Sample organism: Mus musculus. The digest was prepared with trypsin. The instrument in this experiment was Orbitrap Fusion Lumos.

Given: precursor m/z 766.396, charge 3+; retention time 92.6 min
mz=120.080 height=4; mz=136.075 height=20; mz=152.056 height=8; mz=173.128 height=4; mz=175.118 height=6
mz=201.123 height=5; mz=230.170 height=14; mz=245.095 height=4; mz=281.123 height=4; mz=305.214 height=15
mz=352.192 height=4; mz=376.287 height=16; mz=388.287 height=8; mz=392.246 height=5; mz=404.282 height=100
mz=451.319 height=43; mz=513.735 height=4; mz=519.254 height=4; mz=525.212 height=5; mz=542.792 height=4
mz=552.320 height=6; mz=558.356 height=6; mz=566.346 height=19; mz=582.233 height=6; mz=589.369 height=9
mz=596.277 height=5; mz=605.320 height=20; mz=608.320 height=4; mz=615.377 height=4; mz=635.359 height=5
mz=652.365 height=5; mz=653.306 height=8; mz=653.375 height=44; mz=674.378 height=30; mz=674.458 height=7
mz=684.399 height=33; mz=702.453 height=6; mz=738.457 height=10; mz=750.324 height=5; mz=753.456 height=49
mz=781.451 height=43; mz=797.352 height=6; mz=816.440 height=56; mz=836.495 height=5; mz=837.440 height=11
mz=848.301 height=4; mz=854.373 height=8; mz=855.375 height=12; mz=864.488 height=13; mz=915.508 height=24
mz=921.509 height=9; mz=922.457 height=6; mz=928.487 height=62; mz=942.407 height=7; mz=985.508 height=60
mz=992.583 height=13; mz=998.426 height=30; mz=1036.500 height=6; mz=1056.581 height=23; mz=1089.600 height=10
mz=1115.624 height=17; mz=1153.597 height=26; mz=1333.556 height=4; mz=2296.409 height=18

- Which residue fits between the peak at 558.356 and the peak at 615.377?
  The two peaks differ by 57.021; this matches glycine (G), residue mass 57.021.

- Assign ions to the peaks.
  y1 at 451.319, y2 at 566.346, y3 at 653.375, y4 at 816.440, y5 at 915.508, y7 at 1115.624, b1 at 404.282, b3 at 558.356, b4 at 615.377, b5-98 at 684.399, b6-98 at 781.451, b7-98 at 928.487, b8-98 at 985.508, a1 at 376.287, internal-SL-28 at 173.128, internal-SL at 201.123, internal-PM[Oxidation] at 245.095, Y immonium at 136.075, cleaved tag at 305.214

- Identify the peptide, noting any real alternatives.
  [TMTpro]-VPGGS[Phospho]PM[Oxidation]GVSLVYSDK[TMTpro] (99%)

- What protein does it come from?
  Protein capicua homolog (Cic, Q924A2), residues 1621 to 1636.

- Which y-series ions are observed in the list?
  y1, y2, y3, y4, y5 and y7.